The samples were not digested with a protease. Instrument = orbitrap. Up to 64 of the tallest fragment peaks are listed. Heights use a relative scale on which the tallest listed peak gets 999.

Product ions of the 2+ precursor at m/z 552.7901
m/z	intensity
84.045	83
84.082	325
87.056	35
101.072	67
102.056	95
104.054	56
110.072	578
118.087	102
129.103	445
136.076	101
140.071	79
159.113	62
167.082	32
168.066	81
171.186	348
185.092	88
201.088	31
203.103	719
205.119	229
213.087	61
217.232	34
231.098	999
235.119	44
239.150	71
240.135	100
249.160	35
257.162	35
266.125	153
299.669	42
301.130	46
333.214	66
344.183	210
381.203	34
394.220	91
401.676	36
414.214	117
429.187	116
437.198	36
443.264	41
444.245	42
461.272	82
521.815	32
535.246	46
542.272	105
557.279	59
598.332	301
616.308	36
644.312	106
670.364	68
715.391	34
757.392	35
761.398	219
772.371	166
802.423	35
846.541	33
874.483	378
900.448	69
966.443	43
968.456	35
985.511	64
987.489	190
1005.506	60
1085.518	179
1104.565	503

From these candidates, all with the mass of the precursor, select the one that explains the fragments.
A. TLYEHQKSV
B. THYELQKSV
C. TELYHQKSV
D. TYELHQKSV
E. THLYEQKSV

TELYHQKSV, listed as C. Matching the b and y ions to the spectrum gives 10 for A, 8 for B, 14 for C, 10 for D and 8 for E.

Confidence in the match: firm
Annotated peaks:
m/z 84.045: imm. E-H2O
m/z 84.082: imm. K-NH3
m/z 101.072: imm. Q
m/z 102.056: imm. E
m/z 110.072: imm. H
m/z 118.087: y1
m/z 136.076: imm. Y
m/z 203.103: a2
m/z 205.119: y2
m/z 213.087: b2-H2O
m/z 231.098: b2
m/z 257.162: QK internal
m/z 266.125: HQ internal
m/z 299.669: y5++
m/z 301.130: YH internal
m/z 333.214: y3
m/z 344.183: b3
m/z 381.203: y6++
m/z 394.220: HQK internal
m/z 414.214: LYH internal
m/z 429.187: YHQ internal
m/z 443.264: y4-H2O
m/z 444.245: y4-NH3
m/z 461.272: y4
m/z 542.272: LYHQ internal
m/z 598.332: y5
m/z 616.308: a5
m/z 644.312: b5
m/z 761.398: y6
m/z 772.371: b6
m/z 874.483: y7
m/z 985.511: y8-H2O
m/z 987.489: b8
m/z 1104.565: parent